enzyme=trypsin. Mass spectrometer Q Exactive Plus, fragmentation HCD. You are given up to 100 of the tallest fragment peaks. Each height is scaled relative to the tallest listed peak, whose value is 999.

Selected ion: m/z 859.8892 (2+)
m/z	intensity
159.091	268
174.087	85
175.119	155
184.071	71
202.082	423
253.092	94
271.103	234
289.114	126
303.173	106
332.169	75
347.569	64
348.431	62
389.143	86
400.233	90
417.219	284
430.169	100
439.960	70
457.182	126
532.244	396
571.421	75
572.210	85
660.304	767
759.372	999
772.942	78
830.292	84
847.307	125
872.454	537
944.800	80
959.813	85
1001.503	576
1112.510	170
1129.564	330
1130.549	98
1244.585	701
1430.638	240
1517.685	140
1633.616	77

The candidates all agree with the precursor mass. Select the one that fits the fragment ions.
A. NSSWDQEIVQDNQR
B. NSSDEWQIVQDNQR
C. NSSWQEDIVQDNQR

Answer: A
The b and y ion matches total 15 for A, 12 for B and 13 for C.

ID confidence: firm, 99%
Assigned peaks: [(175.119, "y1"), (303.173, "y2"), (417.219, "y3"), (532.244, "y4"), (660.304, "y5"), (759.372, "y6"), (872.454, "y7"), (1001.503, "y8"), (1129.564, "y9"), (1244.585, "y10"), (1430.638, "y11"), (1517.685, "y12"), (202.082, "b2"), (289.114, "b3"), (847.307, "b7"), (184.071, "b2-H2O"), (271.103, "b3-H2O"), (457.182, "b4-H2O"), (572.210, "b5-H2O"), (830.292, "b7-NH3"), (174.087, "a2"), (389.143, "internal SWD"), (430.169, "internal WDQ"), (159.091, "imm(W)")]